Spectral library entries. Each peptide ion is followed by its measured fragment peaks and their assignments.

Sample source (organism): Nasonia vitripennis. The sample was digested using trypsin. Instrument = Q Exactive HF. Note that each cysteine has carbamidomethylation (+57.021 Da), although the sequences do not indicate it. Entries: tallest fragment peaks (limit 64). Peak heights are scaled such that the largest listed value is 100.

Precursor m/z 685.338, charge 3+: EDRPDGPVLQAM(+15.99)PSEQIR
147.113 = 1
155.083 = 2 internal GP
175.118 = 8 y1
200.102 = 3 internal QA
202.053 = 3
219.079 = 4 internal AM(+15.99)
242.149 = 10 internal LQ
288.203 = 2 y2
313.187 = 3 internal LQA
330.111 = 3
347.138 = 3 internal QAM(+15.99)
365.197 = 11 y6++
375.166 = 1 b7-H2O++
384.168 = 6 b7++
401.178 = 3 b3
406.717 = 3 y7-CH4SO++
416.259 = 3 y3
419.704 = 6
433.702 = 5 b8++
438.714 = 1 y7++
476.246 = 3
481.236 = 1 b9-H2O++
490.241 = 6 b9++
529.258 = 5 y9-H2O++
545.290 = 1
554.279 = 5 b10++
580.788 = 2 b11-H2O++
589.794 = 9 b11++
613.256 = 10 b5
632.336 = 8 y5
652.270 = 3 b6-H2O
657.999 = 2
658.333 = 3
658.657 = 1
663.344 = 1
664.003 = 9 parent-CH4SO+++
664.337 = 15 parent-CH4SO+++ isotope
670.274 = 8 b6
711.372 = 2 y6-H2O
712.362 = 3 y6-NH3
729.388 = 100 y6
812.424 = 9 y7-CH4SO
838.406 = 8 a8
848.386 = 6 b8-H2O
866.398 = 43 b8
876.424 = 17 y7
883.461 = 16 y8-CH4SO
930.466 = 4
947.459 = 22 y8
949.458 = 4
951.489 = 7 a9
961.467 = 2 b9-H2O
962.466 = 4 b9-NH3
979.480 = 21 b9
994.483 = 3
1011.524 = 5 y9-CH4SO
1058.484 = 4 y9-NH3
1075.516 = 7 y9
1079.546 = 2 a10
1107.544 = 11 b10
1150.578 = 1 a11
1178.582 = 5 b11
1325.604 = 3 b12
1326.635 = 2
ID confidence: very high, 99%

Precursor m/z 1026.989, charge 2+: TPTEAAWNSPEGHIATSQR
175.119 = 15 y1
181.097 = 5 b2-H2O
199.107 = 9 b2
204.085 = 16
302.509 = 8
310.139 = 5 internal PTE-H2O
328.147 = 7 internal PTE
390.207 = 19 y3
399.186 = 15 internal PTEA
411.187 = 6 b4-H2O
429.196 = 16 b4
470.223 = 8 internal PTEAA
482.222 = 7 b5-H2O
491.254 = 21 y4
500.233 = 24 b5
514.844 = 5
553.256 = 24 b6-H2O
562.293 = 47 y5
571.271 = 37 b6
607.917 = 5
675.373 = 18 y6
729.353 = 7 a7
739.344 = 8 b7-H2O
742.350 = 6
757.342 = 16 b7
777.376 = 15 y14++
812.426 = 5 y7
812.887 = 5 y15++
813.406 = 7
857.371 = 5
869.452 = 25 y8
871.381 = 14 b8
877.931 = 5
927.937 = 8 y17++
958.415 = 7 b9
976.455 = 5 y18++
976.955 = 8 y18++ isotope
998.492 = 7 y9
1004.969 = 18
1009.478 = 5
1010.471 = 6
1017.971 = 21 parent-H2O++
1018.487 = 49 parent-NH3++
1018.975 = 38
1095.550 = 100 y10
1182.584 = 66 y11
1184.559 = 9
1279.595 = 5 y12-NH3
1296.631 = 76 y12
1378.577 = 7 b13
1482.707 = 70 y13
1491.668 = 8 b14
1553.748 = 37 y14
1554.731 = 25
1624.771 = 20 y15
1854.837 = 5 y17
1855.869 = 8
2089.642 = 5
ID confidence: very high, 98%

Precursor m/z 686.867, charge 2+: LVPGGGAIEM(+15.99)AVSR
110.071 = 3
120.081 = 3
127.086 = 3 internal PG-CO
129.102 = 6
130.086 = 2
136.076 = 6
147.113 = 3
155.081 = 9 internal PG
175.118 = 3 y1
178.053 = 4
185.165 = 18 a2
199.180 = 6
212.102 = 6 internal PGG
213.160 = 7 b2
227.176 = 1
228.134 = 2
243.108 = 2 internal GGGA
262.151 = 4 y2
264.073 = 2
269.124 = 5 internal PGGG
289.161 = 3
299.138 = 3
312.167 = 5
340.161 = 16 internal PGGGA
361.216 = 2 y3
425.249 = 4
432.255 = 2 y4
453.245 = 7 internal PGGGAI
515.293 = 3 y5-CH4SO
532.262 = 1 y11++
548.790 = 29 y12-CH4SO++
571.783 = 3 y12-H2O++
579.292 = 5 y5
580.789 = 100 y12++
644.331 = 6 y6-CH4SO
672.287 = 2
708.333 = 13 y6
757.418 = 5 y7-CH4SO
816.385 = 2
821.417 = 11 y7
892.448 = 3 y8
896.436 = 4
899.430 = 2
939.431 = 4
942.503 = 4 y10-CH4SO
949.480 = 2 y9
999.521 = 7 y11-CH4SO
1006.499 = 8 y10
1010.474 = 2
1063.519 = 16 y11
1084.446 = 2
1096.573 = 7 y12-CH4SO
1148.447 = 3
1160.571 = 12 y12
ID confidence: very high, 99%

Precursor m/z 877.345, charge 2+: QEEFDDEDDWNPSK
129.102 = 35 y1-H2O
130.086 = 8 y1-NH3
136.076 = 13
138.055 = 5
147.113 = 23 y1
159.091 = 5 imm W
159.113 = 5
175.119 = 10
185.092 = 4 internal PS
195.077 = 11
204.085 = 11
212.103 = 12 internal NP
213.087 = 14
230.112 = 18 a2
234.145 = 15 y2
240.097 = 13 b2-H2O
241.082 = 32 b2-NH3
258.108 = 20 b2
259.108 = 5
272.171 = 11
289.160 = 9
302.459 = 8
303.109 = 5
313.187 = 12 y3-H2O
331.164 = 4
331.197 = 100 y3
352.112 = 4
369.141 = 11 b3-H2O
370.124 = 31 b3-NH3
378.128 = 5 internal FDD
387.151 = 15 b3
428.216 = 9 y4-NH3
445.238 = 27 y4
516.208 = 5 b4-H2O
523.767 = 13
559.763 = 4
631.329 = 19 y5
632.781 = 10
668.306 = 16
746.344 = 12 y6
814.410 = 9
859.830 = 5
861.362 = 20 y7
862.378 = 9
868.313 = 31
868.833 = 36 parent-NH3++
869.349 = 11
922.456 = 5
922.955 = 10
939.432 = 10
990.401 = 16 y8
1010.464 = 9
1034.479 = 4
1046.526 = 47
1105.426 = 30 y9
1107.474 = 5
1204.563 = 4
1220.466 = 41 y10
1335.592 = 12
1367.529 = 24 y11
1368.550 = 16
1405.471 = 12 b11-H2O
1496.589 = 17 y12
1497.573 = 17
ID confidence: very high, 99%